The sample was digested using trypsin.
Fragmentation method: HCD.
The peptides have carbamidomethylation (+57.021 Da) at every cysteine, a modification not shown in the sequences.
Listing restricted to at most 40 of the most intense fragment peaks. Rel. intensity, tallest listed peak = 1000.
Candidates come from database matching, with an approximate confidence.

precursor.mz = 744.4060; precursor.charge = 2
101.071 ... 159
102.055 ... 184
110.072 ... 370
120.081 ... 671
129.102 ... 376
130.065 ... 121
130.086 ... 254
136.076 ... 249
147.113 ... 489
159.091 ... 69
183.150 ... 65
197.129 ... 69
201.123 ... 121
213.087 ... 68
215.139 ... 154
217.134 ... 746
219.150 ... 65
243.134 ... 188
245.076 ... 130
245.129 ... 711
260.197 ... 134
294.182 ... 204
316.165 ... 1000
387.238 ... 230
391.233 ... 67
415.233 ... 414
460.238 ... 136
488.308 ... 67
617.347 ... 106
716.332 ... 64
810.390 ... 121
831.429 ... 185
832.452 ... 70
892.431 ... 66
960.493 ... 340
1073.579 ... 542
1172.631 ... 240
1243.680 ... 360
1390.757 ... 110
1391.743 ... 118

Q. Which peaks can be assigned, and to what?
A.
b_3: 316.17
a_2: 217.13
b_2: 245.13
F immonium: 120.08
y_9: 1073.58
y_1: 147.11
b_4: 415.23
y_1-H2O: 129.10
y_11: 1243.68
y_8: 960.49
y_1-NH3: 130.09
y_10: 1172.63
a_4: 387.24
int. IE: 243.13
E immonium: 102.06
int. IE-CO: 215.14
y_2: 260.20
int. DE: 245.08
y_12: 1390.76
y_5: 617.35
y_4: 488.31

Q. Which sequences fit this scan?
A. PFAVIEVDEEVLK
Probability: 99%